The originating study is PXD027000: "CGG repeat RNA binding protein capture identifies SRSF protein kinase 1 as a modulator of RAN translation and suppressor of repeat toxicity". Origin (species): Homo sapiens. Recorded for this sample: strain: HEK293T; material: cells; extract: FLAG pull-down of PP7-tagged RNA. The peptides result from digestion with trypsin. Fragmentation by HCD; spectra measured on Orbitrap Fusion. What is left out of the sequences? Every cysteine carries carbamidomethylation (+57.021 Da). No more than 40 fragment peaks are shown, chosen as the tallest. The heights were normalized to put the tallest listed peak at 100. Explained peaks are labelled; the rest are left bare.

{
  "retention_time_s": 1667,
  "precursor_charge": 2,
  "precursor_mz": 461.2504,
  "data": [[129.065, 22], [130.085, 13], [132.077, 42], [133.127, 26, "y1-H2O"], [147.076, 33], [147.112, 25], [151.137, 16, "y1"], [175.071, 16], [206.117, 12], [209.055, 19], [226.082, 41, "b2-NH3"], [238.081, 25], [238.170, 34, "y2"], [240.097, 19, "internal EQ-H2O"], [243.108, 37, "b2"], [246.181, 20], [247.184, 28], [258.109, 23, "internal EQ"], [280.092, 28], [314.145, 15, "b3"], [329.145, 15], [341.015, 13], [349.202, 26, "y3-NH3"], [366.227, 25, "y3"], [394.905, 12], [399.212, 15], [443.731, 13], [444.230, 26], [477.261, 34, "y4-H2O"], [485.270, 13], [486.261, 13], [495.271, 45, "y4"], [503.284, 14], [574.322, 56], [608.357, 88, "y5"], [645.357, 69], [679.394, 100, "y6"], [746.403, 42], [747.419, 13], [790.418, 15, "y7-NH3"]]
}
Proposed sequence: NQALEQSK[Label:2H(4)]
Estimated confidence: near certain, 99%
Lower-ranked matches: -
Mods: a SILAC label on K8
Calculated monoisotopic mass: 920.4865 Da
Precursor error: -0.3 ppm
Explained intensity: 48%
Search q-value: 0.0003
Neutral mass: 920.486 Da
Order taken from the database: N1-Q2